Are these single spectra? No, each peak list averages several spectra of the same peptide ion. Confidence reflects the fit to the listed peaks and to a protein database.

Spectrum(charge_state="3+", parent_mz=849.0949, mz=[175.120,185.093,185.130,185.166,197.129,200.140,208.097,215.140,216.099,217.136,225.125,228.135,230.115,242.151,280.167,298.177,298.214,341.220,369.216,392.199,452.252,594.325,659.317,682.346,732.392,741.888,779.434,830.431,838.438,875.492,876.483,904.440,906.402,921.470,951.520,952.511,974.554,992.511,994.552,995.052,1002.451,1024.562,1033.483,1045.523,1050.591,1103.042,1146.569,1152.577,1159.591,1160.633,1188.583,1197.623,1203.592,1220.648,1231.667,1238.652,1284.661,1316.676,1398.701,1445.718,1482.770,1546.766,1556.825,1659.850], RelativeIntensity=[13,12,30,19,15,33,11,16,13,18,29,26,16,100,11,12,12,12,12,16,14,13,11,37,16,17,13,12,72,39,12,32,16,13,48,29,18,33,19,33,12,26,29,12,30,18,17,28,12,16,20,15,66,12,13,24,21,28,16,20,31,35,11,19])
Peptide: IQVDGELMLTELGLEGDEQAEKK
How sure: 0.99
Calculated mass: 2544.2629 Da | Backbone bonds with an ion: 12 of 22 | Protein match: Protein YiiM (yiiM, P32157) | Position in protein: 26-48
Peak annotations: {"225.13": "b2-NH3+", "242.15": "b2+", "341.22": "b3+", "732.39": "y6+", "830.43": "y15++", "904.44": "y8+", "1033.48": "y9+", "1045.52": "y19++", "1103.04": "y20++", "1146.57": "y10+", "1152.58": "y21++", "1203.59": "y11+", "1316.68": "y12+", "1445.72": "y13+", "1546.77": "y14+", "1659.85": "y15+"}

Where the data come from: The material is from Escherichia coli. Method used for fragmentation: HCD.